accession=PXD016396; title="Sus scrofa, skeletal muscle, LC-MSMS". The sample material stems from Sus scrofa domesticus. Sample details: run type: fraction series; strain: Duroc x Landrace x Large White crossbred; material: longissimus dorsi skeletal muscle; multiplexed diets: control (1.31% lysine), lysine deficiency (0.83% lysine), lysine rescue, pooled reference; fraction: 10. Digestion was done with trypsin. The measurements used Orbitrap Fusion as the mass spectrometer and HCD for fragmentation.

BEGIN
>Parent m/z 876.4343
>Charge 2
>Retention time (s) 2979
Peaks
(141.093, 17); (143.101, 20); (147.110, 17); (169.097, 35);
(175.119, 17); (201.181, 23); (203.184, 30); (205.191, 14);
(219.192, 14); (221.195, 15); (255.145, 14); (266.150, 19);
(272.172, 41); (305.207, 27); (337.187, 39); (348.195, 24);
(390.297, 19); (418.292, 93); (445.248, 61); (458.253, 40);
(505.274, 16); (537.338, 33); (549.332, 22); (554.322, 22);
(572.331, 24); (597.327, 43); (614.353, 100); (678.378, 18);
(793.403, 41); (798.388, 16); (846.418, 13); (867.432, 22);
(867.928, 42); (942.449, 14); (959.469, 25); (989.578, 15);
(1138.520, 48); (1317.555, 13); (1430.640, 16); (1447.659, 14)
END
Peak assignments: 175.119 (y1); 272.172 (y2); 614.353 (y4); 959.469 (y7); 418.292 (b1); 549.332 (b2); 678.378 (b3); 793.403 (b4); 1138.520 (b7); 255.145 (y2-NH3); 597.327 (y4-NH3); 942.449 (y7-NH3); 1317.555 (y10-NH3); 390.297 (a1); 867.432 (precursor-H2O^2+); 867.928 (precursor-NH3^2+)
Likeliest peptide: [iTRAQ8plex]-LMEDTEDWRPR
Conf.: confident, 99%
Lower-ranked matches: n/a
PTMs: an iTRAQ 8-plex tag on the N-terminus
Molecular formula: C68[13C]7H118N21[15N]O24S
Theoretical neutral mass: 1750.8615 Da
Precursor error: -4.3 ppm
Share of listed intensity explained: 50%
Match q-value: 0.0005
Stretches of unproven order: T5-D7, W8-R9